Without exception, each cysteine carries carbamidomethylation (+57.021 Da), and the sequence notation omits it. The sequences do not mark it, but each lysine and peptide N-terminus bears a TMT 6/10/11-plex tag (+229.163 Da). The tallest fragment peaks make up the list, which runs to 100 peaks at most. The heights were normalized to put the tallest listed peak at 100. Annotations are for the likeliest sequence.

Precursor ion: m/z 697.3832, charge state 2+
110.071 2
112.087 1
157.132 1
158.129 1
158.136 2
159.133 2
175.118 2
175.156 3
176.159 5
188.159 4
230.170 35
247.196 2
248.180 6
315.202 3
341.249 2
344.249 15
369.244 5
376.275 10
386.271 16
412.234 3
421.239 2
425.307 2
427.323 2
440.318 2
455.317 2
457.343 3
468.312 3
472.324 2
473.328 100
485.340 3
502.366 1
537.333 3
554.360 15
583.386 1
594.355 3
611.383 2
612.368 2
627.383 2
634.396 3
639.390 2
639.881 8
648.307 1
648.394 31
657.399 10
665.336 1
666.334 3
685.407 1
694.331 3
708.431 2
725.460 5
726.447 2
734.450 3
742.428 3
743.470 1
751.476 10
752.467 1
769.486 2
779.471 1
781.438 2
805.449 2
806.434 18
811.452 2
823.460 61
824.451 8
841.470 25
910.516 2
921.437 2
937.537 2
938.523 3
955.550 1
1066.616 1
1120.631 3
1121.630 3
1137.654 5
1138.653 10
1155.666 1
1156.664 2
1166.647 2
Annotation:
376.275: y1 +K
473.328: y2 +P
806.434: b5
921.437: b6 +D
455.317: y2-H2O
112.087: immonium R-NH3
230.170: tag ion
Top hit: MRASMDPK
Confidence in the match: 0.65
Measured neutral mass: 1392.752 Da

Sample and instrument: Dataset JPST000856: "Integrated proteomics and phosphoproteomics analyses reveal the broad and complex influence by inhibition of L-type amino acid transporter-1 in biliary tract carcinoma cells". The sample originates from Homo sapiens. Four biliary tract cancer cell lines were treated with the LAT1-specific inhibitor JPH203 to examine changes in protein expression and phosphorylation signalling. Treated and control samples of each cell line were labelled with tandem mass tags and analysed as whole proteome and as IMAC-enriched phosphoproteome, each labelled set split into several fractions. Peptides were generated by digestion with trypsin. Instrument | Q Exactive.